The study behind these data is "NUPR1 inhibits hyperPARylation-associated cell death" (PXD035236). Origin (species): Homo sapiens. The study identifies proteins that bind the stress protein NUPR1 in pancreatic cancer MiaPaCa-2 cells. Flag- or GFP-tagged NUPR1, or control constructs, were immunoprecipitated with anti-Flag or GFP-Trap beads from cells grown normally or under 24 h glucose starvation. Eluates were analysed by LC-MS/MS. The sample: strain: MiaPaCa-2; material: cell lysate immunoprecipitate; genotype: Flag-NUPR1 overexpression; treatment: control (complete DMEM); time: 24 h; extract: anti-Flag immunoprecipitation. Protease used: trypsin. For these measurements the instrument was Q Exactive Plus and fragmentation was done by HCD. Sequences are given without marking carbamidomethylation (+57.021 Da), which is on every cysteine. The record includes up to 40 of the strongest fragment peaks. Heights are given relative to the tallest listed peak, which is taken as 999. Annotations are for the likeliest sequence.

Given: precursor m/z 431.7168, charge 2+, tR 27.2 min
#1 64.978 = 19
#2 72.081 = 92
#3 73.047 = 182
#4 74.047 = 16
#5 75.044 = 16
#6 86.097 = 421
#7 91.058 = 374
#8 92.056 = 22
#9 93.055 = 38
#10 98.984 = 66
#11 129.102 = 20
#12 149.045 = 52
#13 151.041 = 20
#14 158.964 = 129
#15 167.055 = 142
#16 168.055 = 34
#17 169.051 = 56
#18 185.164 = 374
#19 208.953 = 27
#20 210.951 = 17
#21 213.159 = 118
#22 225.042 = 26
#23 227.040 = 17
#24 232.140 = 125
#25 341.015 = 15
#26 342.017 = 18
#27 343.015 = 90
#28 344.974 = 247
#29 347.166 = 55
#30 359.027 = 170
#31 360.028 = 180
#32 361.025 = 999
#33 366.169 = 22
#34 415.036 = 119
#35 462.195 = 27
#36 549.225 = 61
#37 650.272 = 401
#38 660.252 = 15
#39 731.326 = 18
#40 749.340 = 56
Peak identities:
imm. L/I 86.097
y6 650.272
a2 185.164
y2 232.140
b2 213.159
imm. V 72.081
y5 549.225
y7 749.340
y3 347.166
y4 462.195
y7-H2O++ 366.169
y7-H2O 731.326
Proposed peptide: IVTSDDGR (99%)
Mods: none
Chemical formula: C34H59N11O15
Calculated mass: 861.4192 Da
Error: -0.2 ppm
Backbone bonds with an ion: 6 of 7
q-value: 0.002
Protein: 5'-nucleotidase (NT5E, P21589)
Measured neutral mass: 861.419 Da
Residues whose order the peaks leave open: G7-R8